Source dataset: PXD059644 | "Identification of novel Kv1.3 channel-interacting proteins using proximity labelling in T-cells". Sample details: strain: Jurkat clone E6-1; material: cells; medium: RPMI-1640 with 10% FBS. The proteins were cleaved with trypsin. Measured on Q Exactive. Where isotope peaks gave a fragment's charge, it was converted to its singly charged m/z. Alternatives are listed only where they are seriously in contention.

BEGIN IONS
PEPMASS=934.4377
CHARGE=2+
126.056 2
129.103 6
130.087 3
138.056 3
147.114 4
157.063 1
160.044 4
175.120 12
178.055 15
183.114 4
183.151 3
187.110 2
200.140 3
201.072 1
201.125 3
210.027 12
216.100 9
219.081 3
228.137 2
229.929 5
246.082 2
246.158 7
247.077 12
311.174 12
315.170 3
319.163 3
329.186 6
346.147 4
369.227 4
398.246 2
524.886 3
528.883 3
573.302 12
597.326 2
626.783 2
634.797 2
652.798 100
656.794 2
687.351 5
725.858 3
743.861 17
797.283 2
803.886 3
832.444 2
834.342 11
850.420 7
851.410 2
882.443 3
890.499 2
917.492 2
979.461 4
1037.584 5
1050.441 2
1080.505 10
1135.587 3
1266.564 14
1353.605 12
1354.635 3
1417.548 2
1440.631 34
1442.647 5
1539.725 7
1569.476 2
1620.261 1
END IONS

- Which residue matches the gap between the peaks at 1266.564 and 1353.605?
  The gap is 87.041, which matches serine (S), residue mass 87.032.

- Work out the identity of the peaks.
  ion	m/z
y13	1440.631
y11	1266.564
y1	175.120
y5	573.302
b3-H2O	311.174
y12	1353.605
y9	1080.505
y7	850.420
y14	1539.725
y2	246.158
b3	329.186
y6	687.351
b2-H2O	183.114
y8	979.461
b2	201.125
int(SQV)	315.170

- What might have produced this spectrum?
  ISQVSSGETEYNPTEAR (confidence 0.99)

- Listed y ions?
  y1, y2, y5, y6, y7, y8, y9, y11, y12, y13 and y14.

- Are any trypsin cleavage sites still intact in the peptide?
  None present.